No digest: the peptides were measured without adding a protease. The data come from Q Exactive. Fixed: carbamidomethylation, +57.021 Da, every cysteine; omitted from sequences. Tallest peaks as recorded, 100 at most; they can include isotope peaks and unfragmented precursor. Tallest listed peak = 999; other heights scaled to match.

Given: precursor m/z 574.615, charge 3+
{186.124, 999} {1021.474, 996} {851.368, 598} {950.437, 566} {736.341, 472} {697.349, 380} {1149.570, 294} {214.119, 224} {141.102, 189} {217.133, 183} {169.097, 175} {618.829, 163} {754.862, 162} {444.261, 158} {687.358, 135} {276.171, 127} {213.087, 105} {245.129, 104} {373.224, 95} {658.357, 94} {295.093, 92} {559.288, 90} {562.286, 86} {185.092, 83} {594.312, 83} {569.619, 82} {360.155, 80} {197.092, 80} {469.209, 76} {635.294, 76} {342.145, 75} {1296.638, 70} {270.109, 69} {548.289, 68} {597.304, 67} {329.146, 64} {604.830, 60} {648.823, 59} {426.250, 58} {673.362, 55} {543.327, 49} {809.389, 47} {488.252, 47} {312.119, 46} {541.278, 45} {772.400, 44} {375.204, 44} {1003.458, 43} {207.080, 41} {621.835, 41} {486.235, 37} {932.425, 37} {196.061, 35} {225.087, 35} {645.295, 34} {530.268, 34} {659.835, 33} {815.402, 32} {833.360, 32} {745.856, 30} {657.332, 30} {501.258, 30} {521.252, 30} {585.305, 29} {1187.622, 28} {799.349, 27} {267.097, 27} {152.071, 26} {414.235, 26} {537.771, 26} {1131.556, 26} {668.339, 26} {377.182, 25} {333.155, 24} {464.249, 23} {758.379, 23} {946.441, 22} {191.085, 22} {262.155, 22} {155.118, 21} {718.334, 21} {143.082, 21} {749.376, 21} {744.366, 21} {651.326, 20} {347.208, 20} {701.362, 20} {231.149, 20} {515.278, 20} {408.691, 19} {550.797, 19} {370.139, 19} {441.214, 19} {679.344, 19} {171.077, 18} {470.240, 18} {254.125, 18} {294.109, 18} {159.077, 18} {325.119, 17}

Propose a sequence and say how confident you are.
NVDPFKAVDTNRASMG - near certain, 99%

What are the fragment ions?
int(AS) at 159.077; int(DP-CO) at 185.092; a2 at 186.124; b2-NH3 at 197.092; y2 at 207.080; int(DP) at 213.087; b2 at 214.119; int(PF-CO) at 217.133; int(PF) at 245.129; int(FK) at 276.171; y3 at 294.109; b3-NH3 at 312.119; b3 at 329.146; int(FKA) at 347.208; int(DPF) at 360.155; int(PFK) at 373.224; int(KAVD) at 414.235; int(PFKA) at 444.261; int(DPFK) at 488.252; y5 at 521.252; int(PFKAV) at 543.327; y6 at 635.294; y12++ at 648.823; int(PFKAVD) at 658.357; b12++ at 679.344; y13++ at 697.349; b6 at 701.362; y7-H2O at 718.334; y7 at 736.341; y14-H2O++ at 745.856; b14-H2O++ at 749.376; y14++ at 754.862; b14++ at 758.379; b7 at 772.400; y8-H2O at 833.360; y8 at 851.368; y9-H2O at 932.425; y9 at 950.437; y10-H2O at 1003.458; y10 at 1021.474; y11-H2O at 1131.556; y11 at 1149.570; y12 at 1296.638

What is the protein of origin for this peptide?
Plexin domain-containing protein 2 (Plxdc2, Q9DC11, Mus musculus), residues 68 to 83.

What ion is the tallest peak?
It is a2 at m/z 186.124: the first 2 residues (NV), charge 1+, minus CO.